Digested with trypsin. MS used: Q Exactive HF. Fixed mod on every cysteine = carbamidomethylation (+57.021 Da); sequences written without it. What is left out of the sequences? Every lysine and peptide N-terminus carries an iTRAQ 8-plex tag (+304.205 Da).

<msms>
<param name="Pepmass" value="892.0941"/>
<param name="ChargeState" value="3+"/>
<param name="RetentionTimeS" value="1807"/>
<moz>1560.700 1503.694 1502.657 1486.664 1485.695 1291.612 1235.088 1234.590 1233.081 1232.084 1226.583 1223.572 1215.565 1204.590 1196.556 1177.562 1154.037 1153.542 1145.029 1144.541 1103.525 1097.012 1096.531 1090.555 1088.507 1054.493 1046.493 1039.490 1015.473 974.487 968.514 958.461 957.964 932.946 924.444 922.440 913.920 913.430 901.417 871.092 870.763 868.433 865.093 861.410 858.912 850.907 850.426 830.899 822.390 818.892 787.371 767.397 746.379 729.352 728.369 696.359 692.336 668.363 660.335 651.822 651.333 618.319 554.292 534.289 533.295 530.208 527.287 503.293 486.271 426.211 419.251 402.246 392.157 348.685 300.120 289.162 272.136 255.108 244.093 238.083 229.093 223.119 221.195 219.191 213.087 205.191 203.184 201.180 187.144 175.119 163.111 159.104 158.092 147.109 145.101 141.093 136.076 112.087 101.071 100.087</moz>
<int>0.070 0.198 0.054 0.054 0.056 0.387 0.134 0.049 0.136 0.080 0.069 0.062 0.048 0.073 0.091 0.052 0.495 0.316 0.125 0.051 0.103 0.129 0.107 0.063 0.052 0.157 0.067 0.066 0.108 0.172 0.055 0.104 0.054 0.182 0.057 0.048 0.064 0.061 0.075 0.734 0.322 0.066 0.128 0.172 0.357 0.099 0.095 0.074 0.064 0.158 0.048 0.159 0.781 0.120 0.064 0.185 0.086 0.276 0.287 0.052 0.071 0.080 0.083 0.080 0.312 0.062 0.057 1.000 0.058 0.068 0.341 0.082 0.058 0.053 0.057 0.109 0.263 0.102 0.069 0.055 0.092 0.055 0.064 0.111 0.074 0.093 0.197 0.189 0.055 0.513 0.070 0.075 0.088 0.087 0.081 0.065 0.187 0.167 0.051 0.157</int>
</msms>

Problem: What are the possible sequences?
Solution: NNYATM[Oxidation]RPDSTEIDQDTINR 99%

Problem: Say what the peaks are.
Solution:
175.119: y1
289.162: y2
402.246: y3
503.293: y4
618.319: y5
746.379: y6
861.410: y7
974.487: y8
1103.525: y9
1204.590: y10
1291.612: y11
1503.694: y13
419.251: b1
533.295: b2
696.359: b3
767.397: b4
868.433: b5
1015.473: b6
692.336: b9^2
850.907: b12^2
158.092: y1-17
272.136: y2-17
486.271: y4-17
728.369: y6-18
729.352: y6-17
1485.695: y13-18
1486.664: y13-17
850.426: b5-18
668.363: a3
870.763: precursor-64^3
213.087: internal PD
244.093: internal DQ
300.120: internal PDS
530.208: internal PDSTE
101.071: immonium Q
112.087: immonium R-17
136.076: immonium Y
871.092: precursor-64^3 13C

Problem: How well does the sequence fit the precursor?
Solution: The theoretical value, m/z 892.0942, yields a relative error of -0.1 ppm.

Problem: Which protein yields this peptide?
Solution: Collagen alpha-2(VI) chain (COL6A2, A0A8C2NYL9), residues 222 to 241.

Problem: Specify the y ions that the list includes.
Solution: y1, y2, y3, y4, y5, y6, y7, y8, y9, y10, y11 and y13.

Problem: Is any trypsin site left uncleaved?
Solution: No missed sites.